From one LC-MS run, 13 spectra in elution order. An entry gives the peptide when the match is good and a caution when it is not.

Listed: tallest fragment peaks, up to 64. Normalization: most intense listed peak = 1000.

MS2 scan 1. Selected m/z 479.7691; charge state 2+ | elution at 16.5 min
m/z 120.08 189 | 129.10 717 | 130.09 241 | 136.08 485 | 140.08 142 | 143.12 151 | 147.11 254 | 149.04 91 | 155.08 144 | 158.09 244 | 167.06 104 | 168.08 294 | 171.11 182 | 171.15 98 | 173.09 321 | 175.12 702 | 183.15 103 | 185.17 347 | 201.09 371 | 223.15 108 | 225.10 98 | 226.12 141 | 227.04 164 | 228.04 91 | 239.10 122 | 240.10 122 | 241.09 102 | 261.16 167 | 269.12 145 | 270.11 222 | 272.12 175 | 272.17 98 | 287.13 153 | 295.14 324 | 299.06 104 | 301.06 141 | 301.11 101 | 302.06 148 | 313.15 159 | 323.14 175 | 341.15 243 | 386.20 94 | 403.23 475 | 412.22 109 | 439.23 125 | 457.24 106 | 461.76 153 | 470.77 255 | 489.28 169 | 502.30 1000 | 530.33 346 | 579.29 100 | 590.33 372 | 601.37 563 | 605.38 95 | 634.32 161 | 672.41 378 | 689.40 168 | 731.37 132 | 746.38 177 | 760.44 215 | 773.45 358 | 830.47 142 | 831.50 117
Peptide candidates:
1. QGTAVVVER (prob. 99%)
Theoretical neutral mass: 957.5243 Da
Error: -0.7 ppm
Intensity explained: 38%
Neutral mass: 957.524 Da
Specificity: one end was not made by the enzyme
Order taken from the database: V7-E8
Fragment annotation:
158.09: a2
168.08: b2-H2O
175.12: y1
269.12: b3-H2O
270.11: b3-NH3
287.13: b3
341.15: b4-NH3
386.20: y3-NH3
403.23: y3
439.23: b5-H2O
457.24: b5
470.77: parent-H2O(2+)
502.30: y4
601.37: y5
672.41: y6
773.45: y7
830.47: y8

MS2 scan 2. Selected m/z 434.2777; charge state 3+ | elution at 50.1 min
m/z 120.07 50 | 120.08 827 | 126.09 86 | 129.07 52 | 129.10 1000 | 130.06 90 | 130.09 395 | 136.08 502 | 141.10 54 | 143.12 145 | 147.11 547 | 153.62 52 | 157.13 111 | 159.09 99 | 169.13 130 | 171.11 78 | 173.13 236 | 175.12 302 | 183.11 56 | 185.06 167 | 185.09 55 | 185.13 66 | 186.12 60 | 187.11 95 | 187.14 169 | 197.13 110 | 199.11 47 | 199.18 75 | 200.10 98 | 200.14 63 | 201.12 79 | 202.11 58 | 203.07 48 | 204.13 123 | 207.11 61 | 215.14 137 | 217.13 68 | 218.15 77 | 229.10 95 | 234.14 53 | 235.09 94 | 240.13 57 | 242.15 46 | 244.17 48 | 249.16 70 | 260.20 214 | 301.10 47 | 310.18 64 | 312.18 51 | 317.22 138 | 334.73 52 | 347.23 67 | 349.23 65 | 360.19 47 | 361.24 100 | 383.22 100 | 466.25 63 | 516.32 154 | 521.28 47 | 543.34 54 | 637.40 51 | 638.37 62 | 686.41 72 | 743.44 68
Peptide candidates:
1. KKIPFGIAQIGK at M+1 (prob. 99%)
Theoretical neutral mass: 1298.8074 Da
Intensity explained: 41%
Neutral mass: 1299.811 Da (M+1 peak)
Order taken from the database: I3-F5, G6-I7, A8-Q9
Fragment annotation:
120.08: immonium F
129.10: b2(2+)
130.09: y1-NH3
147.11: y1
186.12: y2-H2O
187.11: y2-NH3
204.13: y2
242.15: internal GIA
317.22: y3
516.32: y5
686.41: y7

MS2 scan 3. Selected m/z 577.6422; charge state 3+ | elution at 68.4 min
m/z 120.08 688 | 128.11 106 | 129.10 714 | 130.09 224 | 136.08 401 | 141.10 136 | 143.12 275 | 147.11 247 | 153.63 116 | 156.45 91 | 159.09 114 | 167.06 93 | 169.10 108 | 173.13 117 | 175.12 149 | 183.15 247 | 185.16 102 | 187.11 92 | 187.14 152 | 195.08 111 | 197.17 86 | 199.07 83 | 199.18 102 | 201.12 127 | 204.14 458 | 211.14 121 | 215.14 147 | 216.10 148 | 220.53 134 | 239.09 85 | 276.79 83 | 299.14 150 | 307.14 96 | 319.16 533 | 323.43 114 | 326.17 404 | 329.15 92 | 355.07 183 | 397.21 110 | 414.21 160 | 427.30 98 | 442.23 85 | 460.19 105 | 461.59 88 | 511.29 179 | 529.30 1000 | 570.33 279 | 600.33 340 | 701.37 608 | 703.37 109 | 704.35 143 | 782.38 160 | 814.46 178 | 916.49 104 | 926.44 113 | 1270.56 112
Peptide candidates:
1. KINVDMISQTAPIDGK at M+1 (prob. 99%)
Theoretical neutral mass: 1728.9080 Da
Intensity explained: 50%
Neutral mass: 1729.905 Da (M+1 peak)
Order taken from the database: K1-D5, S8-T10, P12-I13
Fragment annotation:
129.10: y1-H2O
130.09: y1-NH3
147.11: y1
187.11: y2-NH3
204.14: y2
319.16: y3
326.17: internal PID
329.15: internal NVD
397.21: internal APID
442.23: b8-H2O(2+)
460.19: internal NVDM
511.29: y5-H2O
529.30: y5
570.33: b5
600.33: y6
701.37: b6
814.46: b7
916.49: y9

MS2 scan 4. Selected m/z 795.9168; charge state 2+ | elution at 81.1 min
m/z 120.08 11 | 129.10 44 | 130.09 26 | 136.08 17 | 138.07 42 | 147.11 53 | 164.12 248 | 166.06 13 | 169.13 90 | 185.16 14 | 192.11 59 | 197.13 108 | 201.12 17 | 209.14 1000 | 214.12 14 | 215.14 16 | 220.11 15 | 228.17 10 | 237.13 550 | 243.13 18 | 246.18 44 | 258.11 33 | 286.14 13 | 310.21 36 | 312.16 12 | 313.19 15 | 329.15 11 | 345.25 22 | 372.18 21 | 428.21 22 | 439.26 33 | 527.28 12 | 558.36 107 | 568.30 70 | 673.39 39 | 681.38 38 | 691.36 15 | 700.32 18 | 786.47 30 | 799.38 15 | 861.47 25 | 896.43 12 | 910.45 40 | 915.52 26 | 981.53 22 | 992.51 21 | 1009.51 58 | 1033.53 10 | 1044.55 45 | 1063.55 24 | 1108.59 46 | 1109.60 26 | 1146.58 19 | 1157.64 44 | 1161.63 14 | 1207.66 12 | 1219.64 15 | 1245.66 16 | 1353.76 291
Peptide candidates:
1. AADIGVAMGITGTDVAK at M+1 (prob. 90%)
Theoretical neutral mass: 1588.8131 Da
Intensity explained: 8%
Neutral mass: 1589.819 Da (M+1 peak)
Order taken from the database: A1-D3, G9-I10, T11-A16
Fragment annotation:
129.10: y1-H2O
130.09: y1-NH3
147.11: y1
201.12: y2-NH3
258.11: b3
428.21: b5
527.28: b6
691.36: y7
861.47: y9
992.51: y10
1063.55: y11
1219.64: y13

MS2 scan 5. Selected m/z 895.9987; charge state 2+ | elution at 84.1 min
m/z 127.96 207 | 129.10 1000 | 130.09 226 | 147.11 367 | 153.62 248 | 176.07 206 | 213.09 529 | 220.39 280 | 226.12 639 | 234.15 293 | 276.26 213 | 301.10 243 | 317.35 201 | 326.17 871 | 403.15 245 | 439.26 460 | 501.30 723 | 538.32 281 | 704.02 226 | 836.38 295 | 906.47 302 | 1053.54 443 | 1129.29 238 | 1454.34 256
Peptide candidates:
1. AKPDIIVFGGYQPVASK at M+1 (prob. 90%)
Theoretical neutral mass: 1788.9774 Da
Intensity explained: 55%
Neutral mass: 1789.983 Da (M+1 peak)
Order taken from the database: A1-V7, G9-Q12, P13-A15
Fragment annotation:
129.10: y1-H2O
130.09: y1-NH3
147.11: y1
234.15: y2
326.17: internal PDI
439.26: internal PDII
501.30: y5
538.32: internal PDIIV
906.47: y9
1053.54: y10

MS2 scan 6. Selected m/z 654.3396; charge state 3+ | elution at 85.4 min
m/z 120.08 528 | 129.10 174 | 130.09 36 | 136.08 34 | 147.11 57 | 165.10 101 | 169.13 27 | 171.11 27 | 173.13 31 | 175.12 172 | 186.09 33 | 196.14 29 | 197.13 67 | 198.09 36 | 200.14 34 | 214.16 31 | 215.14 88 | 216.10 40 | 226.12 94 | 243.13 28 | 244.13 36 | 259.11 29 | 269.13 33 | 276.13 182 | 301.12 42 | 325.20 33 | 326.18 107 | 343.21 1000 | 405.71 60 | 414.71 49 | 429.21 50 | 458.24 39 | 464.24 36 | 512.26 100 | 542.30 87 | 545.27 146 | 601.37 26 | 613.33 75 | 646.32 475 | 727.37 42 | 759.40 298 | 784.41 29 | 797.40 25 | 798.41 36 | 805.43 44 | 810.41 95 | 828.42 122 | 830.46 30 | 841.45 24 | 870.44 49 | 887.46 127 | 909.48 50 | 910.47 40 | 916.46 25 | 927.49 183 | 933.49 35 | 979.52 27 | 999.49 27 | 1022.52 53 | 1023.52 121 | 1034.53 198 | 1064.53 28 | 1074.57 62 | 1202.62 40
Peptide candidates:
1. KN(+0.98)GQIANTVFQITSDPAR (prob. 98%)
Theoretical neutral mass: 1960.0014 Da
Error: -2.3 ppm
Intensity explained: 78%
Neutral mass: 1959.997 Da
Order taken from the database: K1-N2, G3-Q4, P16-A17
Fragment annotation:
120.08: immonium F
175.12: y1
186.09: internal GQ
197.13: internal IT-H2O
198.09: internal NT-H2O
215.14: internal IT
216.10: internal NT
226.12: b2-H2O
244.13: b2
276.13: internal FQ
301.12: internal N(+0.98)GQ
325.20: y3-H2O
326.18: y3-NH3
343.21: y3
405.71: b8-H2O(2+)
414.71: b8(2+)
429.21: b4
458.24: y4
542.30: b5
545.27: y5
613.33: b6
646.32: y6
727.37: b7
759.40: y7
810.41: b8-H2O
828.42: b8
870.44: y8-NH3
887.46: y8
909.48: b9-H2O
910.47: b9-NH3
927.49: b9
1034.53: y9
1074.57: b10
1202.62: b11

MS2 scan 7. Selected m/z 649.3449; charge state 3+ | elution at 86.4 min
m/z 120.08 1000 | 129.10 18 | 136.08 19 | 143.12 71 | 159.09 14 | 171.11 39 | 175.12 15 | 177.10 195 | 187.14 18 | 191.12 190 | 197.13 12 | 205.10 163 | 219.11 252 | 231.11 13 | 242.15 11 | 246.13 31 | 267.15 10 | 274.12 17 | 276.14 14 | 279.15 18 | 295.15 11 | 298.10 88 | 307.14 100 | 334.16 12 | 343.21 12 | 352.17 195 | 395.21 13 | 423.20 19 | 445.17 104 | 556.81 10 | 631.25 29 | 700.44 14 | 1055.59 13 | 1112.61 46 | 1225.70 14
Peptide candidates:
1. YGDRLDLGKDEIIFYK at M+1 (prob. 40%)
2. other (prob. 60%)
Neutral mass: 1945.013 Da (M+1 peak)
Fragment annotation:
120.08: immonium F
129.10: y1-H2O
136.08: immonium Y
556.81: y9(2+)
1055.59: y8
1112.61: y9
1225.70: y10

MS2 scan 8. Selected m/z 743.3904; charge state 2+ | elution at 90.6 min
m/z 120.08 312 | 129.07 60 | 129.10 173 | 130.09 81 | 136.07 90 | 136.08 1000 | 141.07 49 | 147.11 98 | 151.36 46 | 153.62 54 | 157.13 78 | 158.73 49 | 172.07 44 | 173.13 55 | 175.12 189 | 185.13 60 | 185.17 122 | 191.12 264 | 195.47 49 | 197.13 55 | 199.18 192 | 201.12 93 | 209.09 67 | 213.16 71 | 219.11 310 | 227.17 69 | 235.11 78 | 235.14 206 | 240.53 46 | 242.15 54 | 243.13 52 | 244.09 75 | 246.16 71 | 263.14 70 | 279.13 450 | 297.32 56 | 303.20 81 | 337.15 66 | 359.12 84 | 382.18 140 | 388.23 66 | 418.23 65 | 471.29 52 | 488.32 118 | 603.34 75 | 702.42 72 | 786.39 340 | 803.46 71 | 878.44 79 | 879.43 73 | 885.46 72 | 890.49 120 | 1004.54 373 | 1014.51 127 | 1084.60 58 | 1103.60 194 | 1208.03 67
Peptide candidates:
1. AFYVNSTVDTLVR at M+1 (prob. 99%)
Theoretical neutral mass: 1483.7671 Da
Intensity explained: 54%
Neutral mass: 1484.766 Da (M+1 peak)
Order taken from the database: A1-F2, T10-V12
Fragment annotation:
120.08: immonium F
136.08: immonium Y
173.13: internal TV-CO
175.12: y1
185.17: internal LV-CO
191.12: a2
201.12: internal TV
213.16: internal LV
219.11: b2
235.14: internal YV-CO
263.14: internal YV
382.18: b3
471.29: y4-NH3
488.32: y4
603.34: y5
702.42: y6
803.46: y7
890.49: y8
1004.54: y9
1103.60: y10

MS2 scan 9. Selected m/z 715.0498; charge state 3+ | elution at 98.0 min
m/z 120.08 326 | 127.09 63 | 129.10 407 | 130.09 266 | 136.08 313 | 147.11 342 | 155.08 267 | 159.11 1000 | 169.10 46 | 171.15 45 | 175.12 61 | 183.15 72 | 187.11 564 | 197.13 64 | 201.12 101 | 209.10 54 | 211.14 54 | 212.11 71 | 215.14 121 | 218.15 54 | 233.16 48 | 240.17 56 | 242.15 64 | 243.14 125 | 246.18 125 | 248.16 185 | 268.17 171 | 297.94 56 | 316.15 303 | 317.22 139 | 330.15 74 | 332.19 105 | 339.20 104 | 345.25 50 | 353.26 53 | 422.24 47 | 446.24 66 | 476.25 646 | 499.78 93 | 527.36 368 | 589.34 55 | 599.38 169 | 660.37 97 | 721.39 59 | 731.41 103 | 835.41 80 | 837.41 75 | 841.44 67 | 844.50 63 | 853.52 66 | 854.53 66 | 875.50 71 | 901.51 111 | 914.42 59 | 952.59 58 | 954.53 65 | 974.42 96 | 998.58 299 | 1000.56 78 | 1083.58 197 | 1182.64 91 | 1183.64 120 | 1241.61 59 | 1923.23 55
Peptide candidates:
1. GSIQTDGSSVVLPGIATLNNAK at M+1 (prob. 90%)
Theoretical neutral mass: 2141.1328 Da
Intensity explained: 23%
Neutral mass: 2142.128 Da (M+1 peak)
Order taken from the database: G1-L12, T17-L18
Fragment annotation:
129.10: y1-H2O
130.09: y1-NH3
147.11: y1
201.12: y2-NH3
218.15: y2
332.19: y3
446.24: y4
499.78: y10(2+)
660.37: y6
731.41: y7
844.50: y8
901.51: y9
914.42: b10-H2O
998.58: y10

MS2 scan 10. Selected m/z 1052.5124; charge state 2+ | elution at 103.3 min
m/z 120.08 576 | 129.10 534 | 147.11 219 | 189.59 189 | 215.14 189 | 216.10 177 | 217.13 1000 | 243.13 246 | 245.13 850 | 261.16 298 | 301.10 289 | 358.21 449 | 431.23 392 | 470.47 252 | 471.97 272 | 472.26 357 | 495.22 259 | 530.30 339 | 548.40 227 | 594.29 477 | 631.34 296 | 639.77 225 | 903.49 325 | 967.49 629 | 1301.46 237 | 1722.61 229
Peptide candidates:
1. IAPFLNYDSDPYIVM(+15.99)SGGK at M+1 (prob. 90%)
Theoretical neutral mass: 2102.0030 Da
Intensity explained: 51%
Neutral mass: 2103.010 Da (M+1 peak)
Order taken from the database: I1-D10, P11-I13, M15-S16
Fragment annotation:
120.08: immonium F
129.10: y1-H2O
147.11: y1
261.16: y3
358.21: internal PFL
431.23: y5-CH4SO
472.26: internal PFLN
495.22: y5
530.30: y6-CH4SO
594.29: y6
903.49: y9-CH4SO
967.49: y9

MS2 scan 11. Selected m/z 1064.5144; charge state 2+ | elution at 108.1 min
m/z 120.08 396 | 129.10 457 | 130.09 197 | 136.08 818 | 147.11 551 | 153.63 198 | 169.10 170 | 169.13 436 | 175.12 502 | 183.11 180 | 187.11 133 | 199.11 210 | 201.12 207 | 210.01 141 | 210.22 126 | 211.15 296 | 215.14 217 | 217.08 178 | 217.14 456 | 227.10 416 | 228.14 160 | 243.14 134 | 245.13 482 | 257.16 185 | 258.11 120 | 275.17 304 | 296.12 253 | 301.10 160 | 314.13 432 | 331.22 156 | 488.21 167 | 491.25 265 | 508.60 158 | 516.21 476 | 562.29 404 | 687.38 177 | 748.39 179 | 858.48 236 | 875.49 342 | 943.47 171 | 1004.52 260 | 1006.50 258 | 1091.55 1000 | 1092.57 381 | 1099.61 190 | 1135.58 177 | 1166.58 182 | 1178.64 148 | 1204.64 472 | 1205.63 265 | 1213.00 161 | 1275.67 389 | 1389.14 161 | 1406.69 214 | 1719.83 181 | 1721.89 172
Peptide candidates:
1. LMYPESMAISETLVASEGAK at M+1 (prob. 90%)
Theoretical neutral mass: 2126.0275 Da
Intensity explained: 60%
Neutral mass: 2127.014 Da (M+1 peak)
Order taken from the database: L1-M2, P4-S6, T12-V14, S16-E17, G18-A19
Fragment annotation:
129.10: y1-H2O
130.09: y1-NH3
136.08: immonium Y
147.11: y1
199.11: internal PE-CO
201.12: y2-NH3
215.14: internal TL
217.08: internal ES
217.14: a2
227.10: internal PE
245.13: b2
257.16: y3-H2O
258.11: internal EGA
275.17: y3
296.12: internal PES-H2O
314.13: internal PES
491.25: y5
516.21: internal PESMA
562.29: y6
875.49: y9
1004.52: y10
1091.55: y11
1204.64: y12
1275.67: y13
1406.69: y14
1719.83: y17

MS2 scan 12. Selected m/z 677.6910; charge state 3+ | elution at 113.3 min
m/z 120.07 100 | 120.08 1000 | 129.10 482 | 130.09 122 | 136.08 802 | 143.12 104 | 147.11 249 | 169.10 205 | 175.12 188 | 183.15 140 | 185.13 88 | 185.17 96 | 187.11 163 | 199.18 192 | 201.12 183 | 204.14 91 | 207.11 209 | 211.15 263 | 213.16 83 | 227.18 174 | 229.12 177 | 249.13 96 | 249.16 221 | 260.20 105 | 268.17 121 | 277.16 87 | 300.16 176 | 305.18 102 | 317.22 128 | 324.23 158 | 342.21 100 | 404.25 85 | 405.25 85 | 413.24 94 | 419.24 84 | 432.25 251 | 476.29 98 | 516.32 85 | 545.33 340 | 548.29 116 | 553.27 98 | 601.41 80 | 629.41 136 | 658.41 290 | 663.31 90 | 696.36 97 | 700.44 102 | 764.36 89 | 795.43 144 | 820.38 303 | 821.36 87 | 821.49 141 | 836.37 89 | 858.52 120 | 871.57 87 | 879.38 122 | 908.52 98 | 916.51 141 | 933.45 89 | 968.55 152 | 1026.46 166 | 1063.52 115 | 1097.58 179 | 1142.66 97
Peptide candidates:
1. KYIADNDIEFYILDAVK at M+1 (prob. 99%)
Theoretical neutral mass: 2029.0408 Da
Intensity explained: 47%
Neutral mass: 2030.051 Da (M+1 peak)
Order taken from the database: K1-I3, D5-D7, F10-Y11, A15-V16
Fragment annotation:
120.08: immonium F
129.10: y1-H2O
130.09: y1-NH3
136.08: immonium Y
147.11: y1
300.16: internal IAD
317.22: y3
342.21: internal ILD
405.25: b3
413.24: internal ILDA
432.25: y4
476.29: b4
545.33: y5
553.27: internal IEFY
658.41: y6
820.38: b7
933.45: b8
968.55: y8
1097.58: y9

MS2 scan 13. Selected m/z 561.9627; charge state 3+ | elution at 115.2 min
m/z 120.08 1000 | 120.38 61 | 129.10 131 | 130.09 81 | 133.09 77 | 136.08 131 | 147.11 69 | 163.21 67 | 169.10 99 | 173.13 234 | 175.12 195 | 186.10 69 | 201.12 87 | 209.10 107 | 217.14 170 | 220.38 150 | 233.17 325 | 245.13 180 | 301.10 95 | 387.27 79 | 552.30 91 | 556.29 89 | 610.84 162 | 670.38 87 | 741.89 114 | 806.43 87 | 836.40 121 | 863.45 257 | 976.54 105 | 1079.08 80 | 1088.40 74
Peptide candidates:
1. LFSDPFIGHLSFFR at M+1 (prob. 90%)
Theoretical neutral mass: 1681.8617 Da
Intensity explained: 64%
Neutral mass: 1682.866 Da (M+1 peak)
Order taken from the database: L1-D4, P5-F6, H9-L10, S11-F13
Fragment annotation:
120.08: immonium F
173.13: internal LS-CO
175.12: y1
201.12: internal LS
217.14: internal PF-CO
233.17: a2
245.13: internal PF
552.30: internal PFIGH
556.29: y4
610.84: y10(2+)
806.43: y6
863.45: y7
976.54: y8

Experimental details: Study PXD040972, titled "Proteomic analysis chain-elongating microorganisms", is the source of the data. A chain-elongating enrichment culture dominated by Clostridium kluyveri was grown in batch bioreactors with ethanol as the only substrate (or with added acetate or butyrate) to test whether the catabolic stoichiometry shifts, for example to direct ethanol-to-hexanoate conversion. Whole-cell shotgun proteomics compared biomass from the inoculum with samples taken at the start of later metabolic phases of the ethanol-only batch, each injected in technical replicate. The sample: organism: Clostridium kluyveri-dominated enrichment culture; material: cell pellet; medium: mineral medium. Proteins were proteolysed with trypsin. Instrument used: Q Exactive. Fragmentation used: HCD.